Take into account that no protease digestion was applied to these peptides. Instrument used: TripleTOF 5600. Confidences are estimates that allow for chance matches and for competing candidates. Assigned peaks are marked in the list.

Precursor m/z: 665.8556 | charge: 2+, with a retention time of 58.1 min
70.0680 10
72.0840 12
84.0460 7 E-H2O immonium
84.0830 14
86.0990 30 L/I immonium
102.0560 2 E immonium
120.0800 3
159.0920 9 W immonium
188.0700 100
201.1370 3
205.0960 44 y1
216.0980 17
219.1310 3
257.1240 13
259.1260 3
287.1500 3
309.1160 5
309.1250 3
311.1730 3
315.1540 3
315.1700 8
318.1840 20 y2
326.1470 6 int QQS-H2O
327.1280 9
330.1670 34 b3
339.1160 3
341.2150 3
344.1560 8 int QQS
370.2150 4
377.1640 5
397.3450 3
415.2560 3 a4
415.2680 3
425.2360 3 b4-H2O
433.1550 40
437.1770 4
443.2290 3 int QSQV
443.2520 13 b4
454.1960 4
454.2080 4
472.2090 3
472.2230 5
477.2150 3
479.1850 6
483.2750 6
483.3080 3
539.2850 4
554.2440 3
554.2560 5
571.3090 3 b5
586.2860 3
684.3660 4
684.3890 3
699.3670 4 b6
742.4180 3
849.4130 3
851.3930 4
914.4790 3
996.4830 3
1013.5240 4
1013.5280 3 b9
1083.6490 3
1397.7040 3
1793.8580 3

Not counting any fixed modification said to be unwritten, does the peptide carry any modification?
No.

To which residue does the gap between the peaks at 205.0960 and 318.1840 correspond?
A residue mass of 113.0841, that of leucine or isoleucine (L/I), matches the observed gap of 113.0880.

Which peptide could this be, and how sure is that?
SELIQQSQVLW
ID confidence: secure

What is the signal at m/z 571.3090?
The signal at m/z 571.3090 is annotated b5: the first 5 residues (SELIQ), charge 1+.

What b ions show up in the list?
b3, b4, b5, b6 and b9.

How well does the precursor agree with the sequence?
The calculated value is m/z 665.8537, and the resulting error is +2.8 ppm.

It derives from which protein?
E3 ubiquitin-protein ligase TRIM68 (TRIM68, Q6AZZ1), residues 232 to 242.